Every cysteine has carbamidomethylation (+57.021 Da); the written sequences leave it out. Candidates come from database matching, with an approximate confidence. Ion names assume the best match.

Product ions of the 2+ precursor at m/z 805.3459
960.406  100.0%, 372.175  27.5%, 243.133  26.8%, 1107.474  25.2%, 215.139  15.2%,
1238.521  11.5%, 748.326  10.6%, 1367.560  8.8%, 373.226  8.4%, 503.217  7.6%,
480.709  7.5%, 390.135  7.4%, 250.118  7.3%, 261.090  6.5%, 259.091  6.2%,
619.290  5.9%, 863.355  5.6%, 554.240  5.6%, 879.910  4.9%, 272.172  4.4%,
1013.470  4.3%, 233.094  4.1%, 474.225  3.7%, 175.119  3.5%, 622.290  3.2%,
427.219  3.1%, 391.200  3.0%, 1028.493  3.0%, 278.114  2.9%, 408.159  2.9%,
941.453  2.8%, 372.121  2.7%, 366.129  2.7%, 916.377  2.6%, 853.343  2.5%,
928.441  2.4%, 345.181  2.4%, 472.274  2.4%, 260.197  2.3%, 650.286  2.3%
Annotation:
175.119,y1
215.139,a2
233.094,int EM-CO
243.133,b2
259.091,int EE
261.090,int EM
272.172,y2
372.121,int EEM-H2O
372.175,b3
390.135,int EEM
408.159,int EMF
480.709,y8^2
503.217,b4
554.240,y9^2
619.290,y5
622.290,a5
650.286,b5
748.326,y6
863.355,y7
960.406,y8
1107.474,y9
1238.521,y10
1367.560,y11
Best candidate: LEEMFPDEMDTPR - very high, 99%
Mods: none; Molecular formula: C68H104N16O25S2; Theoretical neutral mass: 1608.6800 Da; Precursor mass error: -1.7 ppm; Matched intensity: 83%; Bonds covered: 9 of 12; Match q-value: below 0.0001; Neutral mass: 1608.677 Da

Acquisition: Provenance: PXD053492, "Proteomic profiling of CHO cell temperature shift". The sample was taken from Cricetulus griseus. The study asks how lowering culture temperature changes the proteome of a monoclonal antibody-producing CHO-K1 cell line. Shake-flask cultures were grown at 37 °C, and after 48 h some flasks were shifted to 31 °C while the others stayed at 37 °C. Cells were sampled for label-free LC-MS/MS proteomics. Experimental condition: strain: CHO-K1 (monoclonal antibody producing); material: cells; medium: SFM-II; treatment: 37 °C (no shift). Digestion: trypsin. Spectra from Orbitrap Eclipse, fragmentation method HCD.